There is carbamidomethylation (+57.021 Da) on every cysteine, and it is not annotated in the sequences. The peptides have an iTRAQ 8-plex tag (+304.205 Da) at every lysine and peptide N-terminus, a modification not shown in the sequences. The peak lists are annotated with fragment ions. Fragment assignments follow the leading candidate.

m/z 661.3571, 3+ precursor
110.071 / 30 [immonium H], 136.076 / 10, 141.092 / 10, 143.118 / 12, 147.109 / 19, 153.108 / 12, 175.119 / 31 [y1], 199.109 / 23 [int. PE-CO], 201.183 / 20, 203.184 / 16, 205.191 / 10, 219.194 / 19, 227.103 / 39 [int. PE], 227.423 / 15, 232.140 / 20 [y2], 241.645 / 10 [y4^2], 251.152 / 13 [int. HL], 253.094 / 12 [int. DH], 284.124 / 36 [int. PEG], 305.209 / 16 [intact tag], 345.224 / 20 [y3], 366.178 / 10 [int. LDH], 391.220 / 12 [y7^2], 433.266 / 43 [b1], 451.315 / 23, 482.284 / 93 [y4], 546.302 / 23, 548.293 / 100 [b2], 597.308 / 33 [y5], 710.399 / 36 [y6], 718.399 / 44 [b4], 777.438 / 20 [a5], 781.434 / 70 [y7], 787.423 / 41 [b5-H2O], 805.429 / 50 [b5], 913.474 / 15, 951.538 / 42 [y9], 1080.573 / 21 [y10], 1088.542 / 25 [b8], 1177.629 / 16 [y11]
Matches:
1. QDLGSPEGIALDHLGR (99%)
Mods: only the fixed ones
Molecular formula: C78[13C]7H140N25[15N]O28
Mass error: -2.1 ppm
Backbone bonds with an ion: 14 of 15
Precursor neutral mass: 1981.049 Da

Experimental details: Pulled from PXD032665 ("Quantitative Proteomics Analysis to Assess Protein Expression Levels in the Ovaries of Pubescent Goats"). The material is from Capra hircus. Conditions of this sample: strain: Anhui white goat; material: ovary; itraq mix: prepubertal and pubertal ovaries. The proteins underwent trypsin digestion. MS instrument: Q Exactive HF.